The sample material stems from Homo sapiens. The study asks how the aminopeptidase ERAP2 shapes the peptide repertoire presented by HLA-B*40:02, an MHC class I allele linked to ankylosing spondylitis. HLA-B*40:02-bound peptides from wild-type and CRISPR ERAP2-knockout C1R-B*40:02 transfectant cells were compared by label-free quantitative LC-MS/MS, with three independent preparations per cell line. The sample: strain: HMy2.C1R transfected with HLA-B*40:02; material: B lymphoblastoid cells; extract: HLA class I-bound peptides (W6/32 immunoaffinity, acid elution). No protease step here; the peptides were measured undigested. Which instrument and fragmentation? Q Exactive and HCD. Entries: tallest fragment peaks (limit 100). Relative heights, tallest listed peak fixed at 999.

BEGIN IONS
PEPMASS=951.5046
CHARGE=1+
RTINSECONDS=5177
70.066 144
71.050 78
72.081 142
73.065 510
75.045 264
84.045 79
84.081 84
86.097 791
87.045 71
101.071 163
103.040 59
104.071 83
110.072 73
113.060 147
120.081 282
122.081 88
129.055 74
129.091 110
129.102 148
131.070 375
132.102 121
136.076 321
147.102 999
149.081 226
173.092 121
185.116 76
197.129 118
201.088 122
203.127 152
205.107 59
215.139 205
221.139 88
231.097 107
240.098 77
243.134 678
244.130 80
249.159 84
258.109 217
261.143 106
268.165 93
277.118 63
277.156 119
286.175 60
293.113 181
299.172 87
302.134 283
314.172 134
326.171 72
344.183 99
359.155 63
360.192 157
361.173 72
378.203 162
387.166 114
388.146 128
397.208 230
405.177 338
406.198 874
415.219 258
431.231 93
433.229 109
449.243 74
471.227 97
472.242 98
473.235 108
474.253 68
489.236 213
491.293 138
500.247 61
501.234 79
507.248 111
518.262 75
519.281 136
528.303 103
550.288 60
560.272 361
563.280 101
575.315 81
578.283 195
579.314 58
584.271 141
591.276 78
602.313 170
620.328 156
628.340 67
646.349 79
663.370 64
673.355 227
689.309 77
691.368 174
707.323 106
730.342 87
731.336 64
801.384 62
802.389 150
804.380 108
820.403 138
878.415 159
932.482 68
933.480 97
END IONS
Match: LEYLTAEI - almost certain
Modified residues: none
Formula: C44H70N8O15
Calculated monoisotopic mass: 950.4961 Da
Precursor mass error: +1.3 ppm
Share of listed intensity explained: 36%
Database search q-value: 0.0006
Measured neutral mass: 950.497 Da
Ion assignments: 84.045 (immonium E-H2O), 86.097 (immonium L/I), 132.102 (y1), 136.076 (immonium Y), 215.139 (a2), 243.134 (b2), 261.143 (y2), 268.165 (LTA-H2O internal), 286.175 (LTA internal), 302.134 (TAE internal), 314.172 (y3-H2O), 378.203 (a3), 406.198 (b3), 415.219 (y4-H2O), 433.229 (y4), 449.243 (YLTA internal), 507.248 (EYLT internal), 519.281 (b4), 528.303 (y5-H2O), 602.313 (b5-H2O), 620.328 (b5), 663.370 (a6), 673.355 (b6-H2O), 691.368 (b6), 802.389 (b7-H2O), 820.403 (b7)